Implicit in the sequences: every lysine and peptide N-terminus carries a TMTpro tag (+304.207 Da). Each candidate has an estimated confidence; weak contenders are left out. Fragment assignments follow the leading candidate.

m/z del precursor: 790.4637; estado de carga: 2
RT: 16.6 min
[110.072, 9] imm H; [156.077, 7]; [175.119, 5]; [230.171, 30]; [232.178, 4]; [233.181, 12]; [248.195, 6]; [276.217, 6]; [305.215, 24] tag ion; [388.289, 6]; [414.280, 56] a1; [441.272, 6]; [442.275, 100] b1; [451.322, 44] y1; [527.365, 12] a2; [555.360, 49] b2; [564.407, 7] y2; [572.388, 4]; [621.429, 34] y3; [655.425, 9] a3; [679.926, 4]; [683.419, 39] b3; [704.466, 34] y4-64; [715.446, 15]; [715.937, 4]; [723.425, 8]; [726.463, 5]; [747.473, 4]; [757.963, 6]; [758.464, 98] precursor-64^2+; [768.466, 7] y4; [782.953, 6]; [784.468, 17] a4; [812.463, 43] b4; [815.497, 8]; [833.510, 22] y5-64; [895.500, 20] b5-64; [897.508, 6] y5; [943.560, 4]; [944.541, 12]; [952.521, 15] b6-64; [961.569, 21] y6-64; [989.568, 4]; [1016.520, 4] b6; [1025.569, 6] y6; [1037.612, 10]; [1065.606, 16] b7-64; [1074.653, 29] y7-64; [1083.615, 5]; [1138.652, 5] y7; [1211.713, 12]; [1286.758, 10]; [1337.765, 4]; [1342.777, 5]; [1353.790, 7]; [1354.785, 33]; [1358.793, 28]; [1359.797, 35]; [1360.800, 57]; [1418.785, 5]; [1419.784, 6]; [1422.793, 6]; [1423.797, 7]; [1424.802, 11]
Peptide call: HLQEM[+15.9949]GLK
Confidence in the match: confident, 99%
Mods: oxidation on M5
Theoretical neutral mass: 1578.9049 Da
Mass error: +5.0 ppm
Cleavages seen: 7 of 7
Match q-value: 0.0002
Species: Mus musculus
Precursor neutral mass: 1578.913 Da

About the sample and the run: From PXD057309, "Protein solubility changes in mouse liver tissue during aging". The sample comes from Mus musculus. Sample conditions: run type: fraction series; material: liver; fraction: 40. Proteins were cut into peptides with trypsin. MS instrument: Orbitrap Exploris 480 | fragmentation: HCD.